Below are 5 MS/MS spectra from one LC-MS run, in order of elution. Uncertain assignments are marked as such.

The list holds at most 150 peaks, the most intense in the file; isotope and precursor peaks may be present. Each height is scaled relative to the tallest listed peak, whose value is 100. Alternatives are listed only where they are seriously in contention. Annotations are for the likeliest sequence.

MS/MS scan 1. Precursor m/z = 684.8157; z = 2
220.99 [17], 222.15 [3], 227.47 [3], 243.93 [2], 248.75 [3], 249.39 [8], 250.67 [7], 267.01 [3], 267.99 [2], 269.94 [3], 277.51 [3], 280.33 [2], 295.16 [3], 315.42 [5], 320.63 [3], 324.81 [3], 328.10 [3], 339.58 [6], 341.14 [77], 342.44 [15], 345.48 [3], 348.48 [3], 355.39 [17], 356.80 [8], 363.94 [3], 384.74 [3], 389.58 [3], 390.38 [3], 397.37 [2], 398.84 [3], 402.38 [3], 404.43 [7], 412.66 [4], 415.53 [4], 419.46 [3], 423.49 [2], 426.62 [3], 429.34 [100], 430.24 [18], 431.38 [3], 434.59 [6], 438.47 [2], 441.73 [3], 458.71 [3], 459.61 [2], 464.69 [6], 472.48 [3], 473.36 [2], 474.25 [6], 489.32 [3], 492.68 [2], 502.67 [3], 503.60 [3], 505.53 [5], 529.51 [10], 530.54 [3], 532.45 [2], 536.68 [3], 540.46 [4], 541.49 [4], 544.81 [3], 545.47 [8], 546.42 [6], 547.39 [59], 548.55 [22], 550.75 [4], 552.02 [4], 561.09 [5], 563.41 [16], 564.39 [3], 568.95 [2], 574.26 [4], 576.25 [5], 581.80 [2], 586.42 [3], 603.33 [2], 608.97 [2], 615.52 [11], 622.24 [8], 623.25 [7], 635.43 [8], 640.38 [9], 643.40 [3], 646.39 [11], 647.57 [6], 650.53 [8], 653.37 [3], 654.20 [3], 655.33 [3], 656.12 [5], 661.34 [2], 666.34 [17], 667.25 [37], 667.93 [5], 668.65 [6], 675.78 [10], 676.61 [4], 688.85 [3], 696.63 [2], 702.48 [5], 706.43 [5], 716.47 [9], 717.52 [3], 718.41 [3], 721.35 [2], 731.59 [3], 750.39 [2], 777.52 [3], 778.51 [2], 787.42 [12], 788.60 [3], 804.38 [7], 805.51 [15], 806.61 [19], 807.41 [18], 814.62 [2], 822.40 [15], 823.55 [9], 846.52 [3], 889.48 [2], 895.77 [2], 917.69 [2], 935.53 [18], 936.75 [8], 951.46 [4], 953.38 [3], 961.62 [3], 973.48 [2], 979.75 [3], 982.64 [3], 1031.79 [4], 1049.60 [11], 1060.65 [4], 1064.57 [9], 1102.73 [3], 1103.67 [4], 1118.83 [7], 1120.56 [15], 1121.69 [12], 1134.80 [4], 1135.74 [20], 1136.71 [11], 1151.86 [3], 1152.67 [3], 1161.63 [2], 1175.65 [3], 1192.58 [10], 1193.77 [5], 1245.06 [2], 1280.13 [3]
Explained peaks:
ion	m/z
b2	249.39
b5-H2O	545.47
y6	547.39
y6 13C	548.55
b5	563.41
b5 13C	564.39
b12(2+)	640.38
y7	646.39
y7 13C	647.57
prec-H2O(2+)	675.78
y8	806.61
b7	822.40
b7 13C	823.55
y9	935.53
y10	1049.60
b9	1064.57
y11	1120.56
y11 13C	1121.69
b10	1135.74
b10 13C	1136.71
b11-NH3	1175.65
b11	1192.58
b11 13C	1193.77
Candidate: TFANEC[Carbamidomethyl]VKNAGSA (confidence 99%)
Molecular formula: C56H89N17O21S | Cleavages seen: 10 of 12 | Order taken from the database: T1-F2, K8-N9

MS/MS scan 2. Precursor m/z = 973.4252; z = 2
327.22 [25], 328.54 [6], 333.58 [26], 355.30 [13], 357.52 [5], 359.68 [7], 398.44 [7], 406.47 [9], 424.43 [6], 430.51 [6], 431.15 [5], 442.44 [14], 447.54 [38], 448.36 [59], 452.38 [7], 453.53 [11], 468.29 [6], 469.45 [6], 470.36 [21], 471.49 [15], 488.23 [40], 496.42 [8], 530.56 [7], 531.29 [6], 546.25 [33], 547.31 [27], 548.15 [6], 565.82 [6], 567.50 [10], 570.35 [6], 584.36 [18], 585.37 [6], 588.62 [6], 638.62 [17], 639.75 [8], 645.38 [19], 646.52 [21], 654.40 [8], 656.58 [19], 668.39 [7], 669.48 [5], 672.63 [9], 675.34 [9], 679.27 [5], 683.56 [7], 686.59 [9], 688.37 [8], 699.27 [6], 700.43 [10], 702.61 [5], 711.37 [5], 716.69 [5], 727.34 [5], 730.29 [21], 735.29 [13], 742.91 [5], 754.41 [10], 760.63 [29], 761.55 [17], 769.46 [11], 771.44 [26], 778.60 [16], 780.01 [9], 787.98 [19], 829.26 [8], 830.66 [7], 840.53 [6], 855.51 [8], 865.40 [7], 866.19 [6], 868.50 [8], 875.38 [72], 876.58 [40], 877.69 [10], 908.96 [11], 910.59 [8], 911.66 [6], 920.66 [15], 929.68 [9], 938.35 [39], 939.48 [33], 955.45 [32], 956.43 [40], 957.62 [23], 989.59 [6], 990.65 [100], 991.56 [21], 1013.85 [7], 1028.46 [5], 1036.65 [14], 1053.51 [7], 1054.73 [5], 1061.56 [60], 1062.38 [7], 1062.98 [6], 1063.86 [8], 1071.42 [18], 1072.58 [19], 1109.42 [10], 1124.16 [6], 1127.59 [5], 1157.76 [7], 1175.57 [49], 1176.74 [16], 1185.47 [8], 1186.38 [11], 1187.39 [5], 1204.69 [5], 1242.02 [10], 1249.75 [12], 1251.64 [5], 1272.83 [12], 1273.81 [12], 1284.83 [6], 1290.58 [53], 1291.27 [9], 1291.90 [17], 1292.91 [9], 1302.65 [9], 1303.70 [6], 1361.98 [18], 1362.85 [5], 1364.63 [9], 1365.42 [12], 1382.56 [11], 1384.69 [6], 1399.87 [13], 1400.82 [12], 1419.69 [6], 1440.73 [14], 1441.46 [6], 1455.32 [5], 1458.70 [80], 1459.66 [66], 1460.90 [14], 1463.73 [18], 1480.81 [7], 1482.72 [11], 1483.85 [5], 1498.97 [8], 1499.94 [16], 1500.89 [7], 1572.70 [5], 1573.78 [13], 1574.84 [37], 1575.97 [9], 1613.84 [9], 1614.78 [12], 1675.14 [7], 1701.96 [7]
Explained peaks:
ion	m/z
b4-H2O	355.30
y4-NH3	431.15
y4	448.36
b5	488.23
y10(2+)	531.29
y5	547.31
y5 13C	548.15
y6	646.52
b8	771.44
y17(2+)	865.40
y8	875.38
y18(2+)	908.96
b10-H2O	938.35
b10	956.43
b10 13C	957.62
y9	990.65
y9 13C	991.56
b11-H2O	1053.51
y10	1061.56
y10 13C	1062.38
b11	1071.42
y11	1175.57
y11 13C	1176.74
b12	1185.47
y12	1290.58
b14-NH3	1382.56
y14-H2O	1440.73
y14	1458.70
y14 13C	1459.66
y15	1573.78
b16	1613.84
Candidate: ESGVDPADNADNDVVN[Deamidated]SAR (confidence 60%); else ESGVDPADNADN[Deamidated]DVVNSAR (confidence 35%)
The fragments leave the site open.

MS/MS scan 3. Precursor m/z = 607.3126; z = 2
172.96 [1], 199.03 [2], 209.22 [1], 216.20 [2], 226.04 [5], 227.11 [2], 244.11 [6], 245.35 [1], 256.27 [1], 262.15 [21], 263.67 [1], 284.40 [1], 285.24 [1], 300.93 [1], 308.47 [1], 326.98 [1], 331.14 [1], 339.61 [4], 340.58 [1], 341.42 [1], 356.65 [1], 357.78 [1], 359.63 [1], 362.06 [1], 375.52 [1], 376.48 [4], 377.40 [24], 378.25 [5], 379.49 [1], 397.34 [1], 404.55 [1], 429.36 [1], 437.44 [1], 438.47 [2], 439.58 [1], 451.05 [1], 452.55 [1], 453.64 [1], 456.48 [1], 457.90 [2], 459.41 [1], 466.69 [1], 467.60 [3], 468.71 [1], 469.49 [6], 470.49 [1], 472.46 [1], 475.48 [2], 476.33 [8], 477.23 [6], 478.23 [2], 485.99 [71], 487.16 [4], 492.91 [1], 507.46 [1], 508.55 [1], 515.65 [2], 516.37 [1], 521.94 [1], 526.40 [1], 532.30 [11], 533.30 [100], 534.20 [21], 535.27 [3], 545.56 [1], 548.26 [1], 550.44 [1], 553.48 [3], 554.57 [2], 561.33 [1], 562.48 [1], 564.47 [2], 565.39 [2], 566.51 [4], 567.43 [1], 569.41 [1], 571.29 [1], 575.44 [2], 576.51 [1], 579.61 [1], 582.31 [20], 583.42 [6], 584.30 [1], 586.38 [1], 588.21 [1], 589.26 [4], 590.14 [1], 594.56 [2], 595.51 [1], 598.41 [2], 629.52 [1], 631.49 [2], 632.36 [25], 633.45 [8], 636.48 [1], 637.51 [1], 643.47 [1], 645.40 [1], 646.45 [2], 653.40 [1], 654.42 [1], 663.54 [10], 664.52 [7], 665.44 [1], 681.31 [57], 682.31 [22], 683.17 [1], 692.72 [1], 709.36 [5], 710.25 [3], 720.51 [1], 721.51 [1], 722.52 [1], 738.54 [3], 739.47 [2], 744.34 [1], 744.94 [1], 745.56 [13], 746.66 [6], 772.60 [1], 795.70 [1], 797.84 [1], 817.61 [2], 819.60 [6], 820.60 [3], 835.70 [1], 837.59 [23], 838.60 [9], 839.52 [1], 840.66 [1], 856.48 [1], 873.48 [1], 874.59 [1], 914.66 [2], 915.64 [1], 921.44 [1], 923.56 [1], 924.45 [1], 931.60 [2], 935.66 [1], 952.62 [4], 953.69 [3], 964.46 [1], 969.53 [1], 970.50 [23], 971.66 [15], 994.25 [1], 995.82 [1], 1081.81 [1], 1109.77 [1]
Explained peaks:
ion	m/z
b3-H2O	226.04
y2	262.15
y3	377.40
y3 13C	378.25
y4	476.33
y9(2+)	485.99
y5	533.30
y5 13C	534.20
b6-NH3	565.39
b6	582.31
b6 13C	583.42
prec-H2O(2+)	598.41
y6	632.36
y6 13C	633.45
b7-H2O	663.54
b7	681.31
b7 13C	682.31
b8	738.54
y7	745.56
y7 13C	746.66
b9-H2O	819.60
b9-H2O 13C	820.60
b9	837.59
b9 13C	838.60
y9	970.50
y9 13C	971.66
Candidate: DGAPQLVGVN[Deamidated]SR (confidence 98%)
Molecular formula: C50H84N16O19 | Cleavages seen: 7 of 11 | Order taken from the database: D1-A3, P4-Q5, S11-R12

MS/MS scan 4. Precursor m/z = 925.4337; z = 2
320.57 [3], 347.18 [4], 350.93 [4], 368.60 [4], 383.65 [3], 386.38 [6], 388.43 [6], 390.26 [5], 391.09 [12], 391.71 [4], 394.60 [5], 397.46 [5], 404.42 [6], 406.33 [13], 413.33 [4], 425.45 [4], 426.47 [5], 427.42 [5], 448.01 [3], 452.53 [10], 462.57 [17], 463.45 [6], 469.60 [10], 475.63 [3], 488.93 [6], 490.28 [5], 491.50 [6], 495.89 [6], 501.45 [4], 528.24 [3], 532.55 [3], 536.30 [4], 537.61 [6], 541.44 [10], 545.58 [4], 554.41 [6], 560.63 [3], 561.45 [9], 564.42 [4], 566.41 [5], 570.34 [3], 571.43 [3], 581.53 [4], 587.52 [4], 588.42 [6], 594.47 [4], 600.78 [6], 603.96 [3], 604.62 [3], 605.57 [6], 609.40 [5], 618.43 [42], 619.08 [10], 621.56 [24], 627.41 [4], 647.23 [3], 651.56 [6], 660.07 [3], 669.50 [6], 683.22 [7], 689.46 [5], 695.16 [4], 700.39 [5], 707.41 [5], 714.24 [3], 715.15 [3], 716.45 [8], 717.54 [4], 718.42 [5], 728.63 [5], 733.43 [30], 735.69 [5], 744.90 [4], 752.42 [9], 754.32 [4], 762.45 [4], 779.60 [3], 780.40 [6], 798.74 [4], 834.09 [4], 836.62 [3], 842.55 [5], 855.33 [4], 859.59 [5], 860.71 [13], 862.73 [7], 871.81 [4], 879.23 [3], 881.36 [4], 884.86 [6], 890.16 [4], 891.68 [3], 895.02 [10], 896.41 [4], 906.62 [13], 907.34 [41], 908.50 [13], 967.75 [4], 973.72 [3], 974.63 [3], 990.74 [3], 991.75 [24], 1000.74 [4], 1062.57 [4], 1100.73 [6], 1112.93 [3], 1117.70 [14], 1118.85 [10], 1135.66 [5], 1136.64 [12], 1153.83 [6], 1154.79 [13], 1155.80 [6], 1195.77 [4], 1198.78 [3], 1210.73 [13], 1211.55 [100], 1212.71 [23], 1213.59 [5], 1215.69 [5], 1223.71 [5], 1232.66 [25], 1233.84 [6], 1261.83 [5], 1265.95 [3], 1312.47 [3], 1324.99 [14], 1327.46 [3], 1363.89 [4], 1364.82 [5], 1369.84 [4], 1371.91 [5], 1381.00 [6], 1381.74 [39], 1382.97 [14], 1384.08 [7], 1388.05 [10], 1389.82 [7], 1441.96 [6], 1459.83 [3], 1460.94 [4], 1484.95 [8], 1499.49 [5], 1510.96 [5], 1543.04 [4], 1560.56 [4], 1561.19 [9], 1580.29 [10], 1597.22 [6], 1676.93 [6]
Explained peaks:
ion	m/z
y3	391.09
b5-NH3	452.53
y4	462.57
y4 13C	463.45
b5	469.60
y5	561.45
y6	618.43
b7-H2O	621.56
y7-NH3	716.45
y7-NH3 13C	717.54
y7	733.43
b9-NH3	842.55
b9	859.59
y9	991.75
b11	1117.70
b11 13C	1118.85
y10-H2O	1136.64
y10	1154.79
y10 13C	1155.80
y11	1211.55
y11 13C	1212.71
b12-NH3	1215.69
b12	1232.66
b12 13C	1233.84
y12	1324.99
y13	1381.74
b15	1459.83
b15 13C	1460.94
Candidate: GPVSQGLGYEEN[Deamidated]GVATDR (confidence 99%)
Molecular formula: C77H120N22O31 | Cleavages seen: 10 of 17 | Order taken from the database: G1-Q5, T16-R18

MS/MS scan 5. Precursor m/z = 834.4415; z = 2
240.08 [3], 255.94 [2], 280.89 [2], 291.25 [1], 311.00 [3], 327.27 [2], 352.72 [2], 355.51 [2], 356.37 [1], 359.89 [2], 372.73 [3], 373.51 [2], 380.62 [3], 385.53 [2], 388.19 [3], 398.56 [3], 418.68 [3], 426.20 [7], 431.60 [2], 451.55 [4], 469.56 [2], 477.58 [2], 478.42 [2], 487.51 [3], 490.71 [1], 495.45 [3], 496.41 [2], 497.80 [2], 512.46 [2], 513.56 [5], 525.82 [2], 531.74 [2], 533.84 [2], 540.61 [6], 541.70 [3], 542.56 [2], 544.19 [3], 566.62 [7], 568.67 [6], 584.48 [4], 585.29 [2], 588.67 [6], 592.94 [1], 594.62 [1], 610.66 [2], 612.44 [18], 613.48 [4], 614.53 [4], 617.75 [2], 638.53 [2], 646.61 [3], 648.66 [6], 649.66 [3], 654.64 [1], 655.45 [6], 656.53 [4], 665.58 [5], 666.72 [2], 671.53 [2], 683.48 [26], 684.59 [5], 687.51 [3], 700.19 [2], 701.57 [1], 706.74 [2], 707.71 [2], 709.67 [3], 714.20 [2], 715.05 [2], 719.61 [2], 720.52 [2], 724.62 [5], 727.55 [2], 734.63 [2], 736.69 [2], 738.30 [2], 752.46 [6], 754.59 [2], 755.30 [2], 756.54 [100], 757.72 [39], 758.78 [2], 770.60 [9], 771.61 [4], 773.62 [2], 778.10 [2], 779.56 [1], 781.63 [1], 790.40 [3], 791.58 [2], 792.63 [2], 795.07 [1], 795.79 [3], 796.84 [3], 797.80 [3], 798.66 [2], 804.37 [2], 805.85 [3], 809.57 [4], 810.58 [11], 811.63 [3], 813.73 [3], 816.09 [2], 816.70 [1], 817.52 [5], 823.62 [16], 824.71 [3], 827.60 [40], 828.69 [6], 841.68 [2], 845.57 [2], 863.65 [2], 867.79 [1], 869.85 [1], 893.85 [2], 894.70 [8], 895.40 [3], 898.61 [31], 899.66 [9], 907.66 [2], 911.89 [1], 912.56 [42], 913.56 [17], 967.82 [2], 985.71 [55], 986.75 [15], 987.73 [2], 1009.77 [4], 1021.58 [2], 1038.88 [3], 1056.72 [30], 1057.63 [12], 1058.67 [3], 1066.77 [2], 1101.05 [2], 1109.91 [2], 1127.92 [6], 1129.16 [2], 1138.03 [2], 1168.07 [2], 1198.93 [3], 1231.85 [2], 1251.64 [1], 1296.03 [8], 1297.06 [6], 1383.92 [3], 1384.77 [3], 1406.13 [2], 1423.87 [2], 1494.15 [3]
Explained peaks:
ion	m/z
a7	584.48
b7	612.44
b7 13C	613.48
a8	655.45
b8-H2O	665.58
b8-H2O 13C	666.72
b8	683.48
b8 13C	684.59
b9-H2O	752.46
y8	756.54
y8 13C	757.72
b9	770.60
b9 13C	771.61
y9-H2O	809.57
y9-NH3	810.58
y9-NH3 13C	811.63
b10-H2O	823.62
b10-H2O 13C	824.71
y9	827.60
y9 13C	828.69
b11-H2O	894.70
y10	898.61
y10 13C	899.66
b11	912.56
b11 13C	913.56
y11	985.71
y11 13C	986.75
b12	1009.77
y12	1056.72
y12 13C	1057.63
y14	1198.93
y15	1296.03
y15 13C	1297.06
Candidate: SAVDPAAASAAPAGLTAAR (confidence 99%)
Molecular formula: C70H118N22O25 | Cleavages seen: 8 of 18 | Order taken from the database: S1-D4, A13-R19

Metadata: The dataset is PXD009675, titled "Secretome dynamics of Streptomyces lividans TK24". Taxon: Streptomyces lividans TK24. The study follows how the secreted proteome of Streptomyces lividans TK24 changes with growth medium and growth phase. Cultures were grown in minimal medium, minimal medium with casamino acids, nutrient broth or phage medium. Culture supernatants were sampled in mid-log, late-log and stationary phase, with biological replicates. Sample conditions: strain: TK24; material: culture supernatant (secretome); medium: minimal medium; time: late-log exponential phase; method: in-solution digestion. Proteolytic enzyme: trypsin. Spectra were acquired by CID fragmentation. Fragments were measured at unit resolution, so match them within 0.5 m/z.